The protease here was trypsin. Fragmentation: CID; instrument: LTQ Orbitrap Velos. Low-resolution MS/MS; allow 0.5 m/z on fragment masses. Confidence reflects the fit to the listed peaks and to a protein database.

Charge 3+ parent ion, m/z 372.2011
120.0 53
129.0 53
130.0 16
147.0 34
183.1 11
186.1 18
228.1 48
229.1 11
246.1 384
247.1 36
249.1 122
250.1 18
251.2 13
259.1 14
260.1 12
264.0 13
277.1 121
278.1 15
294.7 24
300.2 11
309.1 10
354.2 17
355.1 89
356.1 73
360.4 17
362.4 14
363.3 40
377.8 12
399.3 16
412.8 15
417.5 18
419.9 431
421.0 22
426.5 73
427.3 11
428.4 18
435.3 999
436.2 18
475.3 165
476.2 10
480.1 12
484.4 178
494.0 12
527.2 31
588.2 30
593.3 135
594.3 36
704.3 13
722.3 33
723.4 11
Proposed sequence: FELHINDVK
Confidence: 99%
Modified residues: none | Chemical formula: C51H79N13O15 | Theoretical neutral mass: 1113.5819 Da | Precursor error: -0.3 ppm | Bonds covered: 6 of 8 | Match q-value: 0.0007 | Measured neutral mass: 1113.581 Da
Peaks accounted for: 147.0 (y1 +K), 246.1 (y2 +V), 588.2 (y5 +IND), 294.7 (y5++), 363.3 (y6++ +H), 419.9 (y7++ +L), 484.4 (y8++ +E), 277.1 (b2 +FE), 527.2 (b4 +LH), 435.3 (b7++ +IND), 129.0 (y1-H2O), 228.1 (y2-H2O), 355.1 (y6-NH3++), 249.1 (a2), 475.3 (y4 or y8-H2O++)